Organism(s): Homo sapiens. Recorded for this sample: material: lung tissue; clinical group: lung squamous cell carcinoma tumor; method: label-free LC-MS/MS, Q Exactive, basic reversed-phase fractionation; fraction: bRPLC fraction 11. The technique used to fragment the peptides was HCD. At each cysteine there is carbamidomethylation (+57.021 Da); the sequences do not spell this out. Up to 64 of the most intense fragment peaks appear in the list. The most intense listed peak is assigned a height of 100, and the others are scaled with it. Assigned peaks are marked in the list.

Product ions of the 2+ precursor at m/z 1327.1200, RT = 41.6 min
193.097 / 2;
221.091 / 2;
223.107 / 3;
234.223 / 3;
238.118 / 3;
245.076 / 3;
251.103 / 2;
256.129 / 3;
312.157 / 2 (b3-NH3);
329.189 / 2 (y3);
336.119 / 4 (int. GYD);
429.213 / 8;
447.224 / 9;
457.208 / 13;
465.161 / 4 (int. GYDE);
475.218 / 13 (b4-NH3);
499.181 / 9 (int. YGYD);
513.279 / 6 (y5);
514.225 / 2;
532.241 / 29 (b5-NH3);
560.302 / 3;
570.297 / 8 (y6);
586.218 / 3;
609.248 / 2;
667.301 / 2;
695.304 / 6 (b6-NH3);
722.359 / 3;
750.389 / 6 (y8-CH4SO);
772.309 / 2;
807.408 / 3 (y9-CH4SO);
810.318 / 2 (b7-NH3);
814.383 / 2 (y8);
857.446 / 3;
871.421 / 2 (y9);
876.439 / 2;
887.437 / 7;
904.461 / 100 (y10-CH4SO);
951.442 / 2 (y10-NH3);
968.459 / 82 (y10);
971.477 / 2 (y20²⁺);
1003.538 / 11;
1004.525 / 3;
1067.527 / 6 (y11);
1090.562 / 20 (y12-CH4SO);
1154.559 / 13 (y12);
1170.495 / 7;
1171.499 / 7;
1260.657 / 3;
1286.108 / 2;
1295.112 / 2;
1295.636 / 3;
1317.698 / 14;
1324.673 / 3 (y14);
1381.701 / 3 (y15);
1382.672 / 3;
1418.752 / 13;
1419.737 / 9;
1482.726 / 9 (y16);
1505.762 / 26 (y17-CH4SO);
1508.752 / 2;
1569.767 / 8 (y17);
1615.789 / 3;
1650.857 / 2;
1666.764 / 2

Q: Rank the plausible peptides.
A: QLSYGYDEKSTGGISVPGPM[Oxidation]GPSGPR
How sure: highly likely

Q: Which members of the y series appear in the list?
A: y3, y5, y6, y8, y9, y10, y11, y12, y14, y15, y16, y17 and y20.

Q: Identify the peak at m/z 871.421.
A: The ion observed at m/z 871.421 is y9. It represents the last 9 residues (GPMGPSGPR), charge 1+.

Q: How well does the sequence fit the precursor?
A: The calculated m/z comes out at 1327.1318, for an error of -8.9 ppm.

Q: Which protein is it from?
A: Collagen alpha-1(I) chain (COL1A1, P02452), residues 162 to 187.